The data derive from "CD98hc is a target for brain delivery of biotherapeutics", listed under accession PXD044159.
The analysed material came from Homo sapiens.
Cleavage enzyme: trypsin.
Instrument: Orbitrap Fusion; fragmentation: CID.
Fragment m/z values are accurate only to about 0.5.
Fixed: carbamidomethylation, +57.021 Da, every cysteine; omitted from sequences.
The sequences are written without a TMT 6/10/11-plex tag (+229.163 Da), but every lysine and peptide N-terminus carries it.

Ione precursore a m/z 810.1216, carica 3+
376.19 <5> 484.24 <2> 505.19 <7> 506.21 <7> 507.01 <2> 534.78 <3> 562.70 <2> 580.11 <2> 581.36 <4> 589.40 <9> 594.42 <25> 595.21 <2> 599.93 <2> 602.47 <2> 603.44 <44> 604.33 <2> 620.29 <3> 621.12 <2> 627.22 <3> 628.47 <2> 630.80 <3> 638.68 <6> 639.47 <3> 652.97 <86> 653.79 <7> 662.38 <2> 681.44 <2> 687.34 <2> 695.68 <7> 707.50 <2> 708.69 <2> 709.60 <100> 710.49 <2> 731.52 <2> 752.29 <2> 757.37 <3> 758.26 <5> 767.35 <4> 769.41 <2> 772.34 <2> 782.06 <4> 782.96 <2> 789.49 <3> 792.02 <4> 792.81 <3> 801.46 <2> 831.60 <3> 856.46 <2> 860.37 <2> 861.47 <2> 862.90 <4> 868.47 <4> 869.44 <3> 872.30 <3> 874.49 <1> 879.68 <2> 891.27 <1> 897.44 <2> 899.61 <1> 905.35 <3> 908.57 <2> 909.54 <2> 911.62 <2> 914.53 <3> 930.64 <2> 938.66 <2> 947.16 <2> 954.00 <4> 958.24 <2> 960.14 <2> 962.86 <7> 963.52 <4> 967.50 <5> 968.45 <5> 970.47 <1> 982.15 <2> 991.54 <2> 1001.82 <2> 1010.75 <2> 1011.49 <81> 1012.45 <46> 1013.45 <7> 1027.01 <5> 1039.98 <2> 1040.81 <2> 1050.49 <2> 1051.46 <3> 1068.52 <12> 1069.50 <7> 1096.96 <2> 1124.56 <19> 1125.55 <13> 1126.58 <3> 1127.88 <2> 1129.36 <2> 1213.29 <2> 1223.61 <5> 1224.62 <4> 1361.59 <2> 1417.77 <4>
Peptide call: YAYIQVTHVIPFFDEK - 0.90
Modifications: only the fixed ones
Elemental formula: C112[13C]8H176N22[15N]2O29
Monoisotopic mass: 2427.3244 Da
Bonds covered: 12 of 15
Species: Homo sapiens
Observed mass: 2427.343 Da
Order not fixed by the main ion series: Y1-Y3, I4-Q5
Peak assignments:
y1: 376.19
y2: 505.19
y6^2+: 506.21
b8-H2O^2+: 594.42
b8^2+: 603.44
y3: 620.29
y3 isotope: 621.12
b3: 627.22
b9^2+: 652.97
b10^2+: 709.60
y10^2+: 731.52
y4: 767.35
b12^2+: 831.60
b5: 868.47
y5: 914.53
b6: 967.50
y6: 1011.49
y6 isotope: 1012.45
b15^2+: 1027.01
b7: 1068.52
b7 isotope: 1069.50
y7: 1124.56
y7 isotope: 1125.55
y8: 1223.61
y8 isotope: 1224.62
b10: 1417.77